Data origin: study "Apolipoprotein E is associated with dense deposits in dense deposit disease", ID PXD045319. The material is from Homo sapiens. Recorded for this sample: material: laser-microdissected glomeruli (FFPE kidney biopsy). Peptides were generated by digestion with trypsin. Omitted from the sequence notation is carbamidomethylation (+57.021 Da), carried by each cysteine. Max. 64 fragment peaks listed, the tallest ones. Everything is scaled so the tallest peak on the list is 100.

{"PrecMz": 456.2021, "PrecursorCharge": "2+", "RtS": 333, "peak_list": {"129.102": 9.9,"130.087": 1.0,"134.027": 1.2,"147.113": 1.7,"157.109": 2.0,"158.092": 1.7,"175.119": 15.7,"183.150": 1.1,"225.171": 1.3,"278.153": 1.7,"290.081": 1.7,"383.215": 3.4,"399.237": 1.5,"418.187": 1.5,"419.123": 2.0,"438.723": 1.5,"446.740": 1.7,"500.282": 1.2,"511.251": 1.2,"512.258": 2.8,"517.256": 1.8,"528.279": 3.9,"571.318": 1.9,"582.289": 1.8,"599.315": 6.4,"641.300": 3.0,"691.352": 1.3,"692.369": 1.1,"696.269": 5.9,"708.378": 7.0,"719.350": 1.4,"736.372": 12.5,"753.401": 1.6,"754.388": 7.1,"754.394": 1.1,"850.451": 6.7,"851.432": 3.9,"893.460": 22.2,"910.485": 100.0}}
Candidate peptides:
1) SKCEEMK: 0.90
Mods: only the fixed ones; Calculated monoisotopic mass: 910.3888 Da; Share of listed intensity explained: 8%; Bonds covered: 3 of 6; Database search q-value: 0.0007; Observed mass: 910.390 Da; Residues whose order the peaks leave open: S1-K2, C3-E5
Fragment ions:
129.10 y1-H2O
130.09 y1-NH3
147.11 y1
278.15 y2
696.27 y5